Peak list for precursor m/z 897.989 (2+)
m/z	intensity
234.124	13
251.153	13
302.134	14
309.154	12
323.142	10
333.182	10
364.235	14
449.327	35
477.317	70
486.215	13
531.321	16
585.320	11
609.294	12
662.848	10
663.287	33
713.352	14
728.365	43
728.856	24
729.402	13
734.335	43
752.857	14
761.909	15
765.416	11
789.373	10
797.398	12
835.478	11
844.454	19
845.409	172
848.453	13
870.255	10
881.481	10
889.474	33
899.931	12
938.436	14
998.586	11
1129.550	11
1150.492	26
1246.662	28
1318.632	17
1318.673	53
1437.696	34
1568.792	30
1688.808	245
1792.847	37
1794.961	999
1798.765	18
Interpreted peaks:
| m/z | ion |
|---|---|
| 333.182 | y3 |
| 449.327 | a4 |
| 477.317 | b4 |
| 531.321 | b10(2+) |
| 663.287 | y6 |
| 728.365 | y14(2+) |
| 734.335 | y7 |
| 835.478 | b8 |
| 889.474 | precursor-NH3(2+) |
| 1318.632 | y13 |
| 1437.696 | y14-H2O |
| 1568.792 | y15 |
| 1794.961 | precursor |
Peptide matches:
#1 LIIHPSSSLLASQDDAK - probable, 90%
Mods: none; Matched intensity: 60%; Taxon: Mus musculus; Stretches of unproven order: P5-S8, S12-D14, D15-K17

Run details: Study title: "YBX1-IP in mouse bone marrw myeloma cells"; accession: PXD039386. Material from Mus musculus was analysed. The sample: material: bone marrow myeloma cells; treatment: immunoprecipitation with anti-YBX1 antibody; extract: YBX1 immunoprecipitate, in-gel trypsin digest. Digestion enzyme: trypsin. Acquisition: CID on Q Exactive HF.